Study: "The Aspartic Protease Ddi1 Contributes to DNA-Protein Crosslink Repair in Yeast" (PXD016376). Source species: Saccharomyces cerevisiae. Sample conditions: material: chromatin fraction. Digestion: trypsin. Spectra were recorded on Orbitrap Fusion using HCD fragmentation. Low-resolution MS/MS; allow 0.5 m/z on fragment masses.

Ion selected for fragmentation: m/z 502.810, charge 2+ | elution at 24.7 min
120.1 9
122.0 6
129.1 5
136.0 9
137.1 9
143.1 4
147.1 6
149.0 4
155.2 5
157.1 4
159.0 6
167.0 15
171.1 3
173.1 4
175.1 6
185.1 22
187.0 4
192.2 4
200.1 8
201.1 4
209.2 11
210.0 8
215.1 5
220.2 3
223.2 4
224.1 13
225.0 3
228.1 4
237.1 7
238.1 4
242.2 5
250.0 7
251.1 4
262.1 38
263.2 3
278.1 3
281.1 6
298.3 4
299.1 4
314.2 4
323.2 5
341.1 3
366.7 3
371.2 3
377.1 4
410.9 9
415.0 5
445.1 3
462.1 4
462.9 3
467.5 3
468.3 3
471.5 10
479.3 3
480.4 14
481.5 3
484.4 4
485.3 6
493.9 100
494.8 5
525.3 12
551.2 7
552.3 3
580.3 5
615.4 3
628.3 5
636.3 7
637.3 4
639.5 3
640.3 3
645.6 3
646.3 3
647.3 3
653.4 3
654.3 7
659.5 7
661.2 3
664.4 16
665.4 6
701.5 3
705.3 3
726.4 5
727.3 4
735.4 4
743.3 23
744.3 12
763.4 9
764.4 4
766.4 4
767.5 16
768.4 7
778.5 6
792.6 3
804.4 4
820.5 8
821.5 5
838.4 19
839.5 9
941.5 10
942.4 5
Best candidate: R(+10.01)AIEAIVGR(+10.01) 99%
Modified residues: a heavy SILAC label on R1 and a heavy SILAC label on R9 | Theoretical neutral mass: 1003.6042 Da | Explained intensity: 41% | Bonds covered: 8 of 8 | Protein match: [NU+] prion formation protein 1 (NEW1, Q08972) | Position in protein: 942-950 | Stretches of unproven order: none
Ion assignments:
185.1: y1
242.2: y2
341.1: y3
525.3: y5
654.3: y6
767.5: y7
838.4: y8
480.4: b4
551.2: b5
664.4: b6
763.4: b7
167.0: y1-H2O
224.1: y2-H2O
220.2: b2-H2O
646.3: b6-H2O
410.9: b8(2+) or y8-H2O(2+)
493.9: p-H2O(2+)
481.5: b4 M+1
552.3: b5 M+1
665.4: b6 M+1
764.4: b7 M+1
768.4: y7 M+1
839.5: y8 M+1